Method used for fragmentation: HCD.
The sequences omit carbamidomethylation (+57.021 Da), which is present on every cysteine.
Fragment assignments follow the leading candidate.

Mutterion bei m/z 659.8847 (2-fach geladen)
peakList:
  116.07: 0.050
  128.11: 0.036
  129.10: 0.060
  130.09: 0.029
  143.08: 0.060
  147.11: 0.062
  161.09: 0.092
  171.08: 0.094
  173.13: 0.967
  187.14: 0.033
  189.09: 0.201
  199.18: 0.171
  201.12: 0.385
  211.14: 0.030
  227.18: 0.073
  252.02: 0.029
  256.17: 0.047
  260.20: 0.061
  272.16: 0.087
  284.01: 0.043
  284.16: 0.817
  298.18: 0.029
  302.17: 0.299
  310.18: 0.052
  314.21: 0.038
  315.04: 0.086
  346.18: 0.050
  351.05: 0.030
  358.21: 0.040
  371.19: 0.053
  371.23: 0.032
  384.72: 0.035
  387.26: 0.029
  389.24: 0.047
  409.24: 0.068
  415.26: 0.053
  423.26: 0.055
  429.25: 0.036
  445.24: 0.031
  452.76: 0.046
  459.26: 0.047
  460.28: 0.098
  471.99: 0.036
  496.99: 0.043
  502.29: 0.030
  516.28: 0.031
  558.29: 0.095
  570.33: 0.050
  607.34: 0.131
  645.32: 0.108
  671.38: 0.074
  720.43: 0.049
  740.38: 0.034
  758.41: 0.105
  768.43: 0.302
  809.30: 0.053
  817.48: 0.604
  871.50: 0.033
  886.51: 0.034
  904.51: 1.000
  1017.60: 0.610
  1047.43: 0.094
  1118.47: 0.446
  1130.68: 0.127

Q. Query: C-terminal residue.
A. Lysine [K].

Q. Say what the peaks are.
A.
| m/z | ion |
|---|---|
| 129.10 | y1-H2O |
| 130.09 | y1-NH3 |
| 147.11 | y1 |
| 161.09 | a2 |
| 171.08 | b2-H2O |
| 173.13 | internal-IS-CO |
| 189.09 | b2 |
| 199.18 | internal-II-CO |
| 201.12 | internal-IS |
| 211.14 | internal-PL |
| 227.18 | internal-II |
| 260.20 | y2 |
| 284.16 | b3-H2O |
| 298.18 | internal-ISP |
| 302.17 | b3 |
| 314.21 | internal-IIS |
| 358.21 | internal-PLF |
| 371.23 | y3-H2O |
| 387.26 | a4 |
| 389.24 | y3 |
| 409.24 | y7++ |
| 415.26 | b4 |
| 429.25 | internal-PLFA |
| 445.24 | internal-SPLF |
| 452.76 | y8++ |
| 460.28 | y4 |
| 502.29 | b5 |
| 558.29 | internal-PLFAE |
| 607.34 | y5 |
| 671.38 | internal-PLFAEL |
| 720.43 | y6 |
| 817.48 | y7 |
| 886.51 | y8-H2O |
| 904.51 | y8 |
| 1017.60 | y9 |
| 1130.68 | y10 |

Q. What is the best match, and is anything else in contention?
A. STIISPLFAELK
P(correct): 99%

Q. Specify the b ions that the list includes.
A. b2, b3, b4 and b5.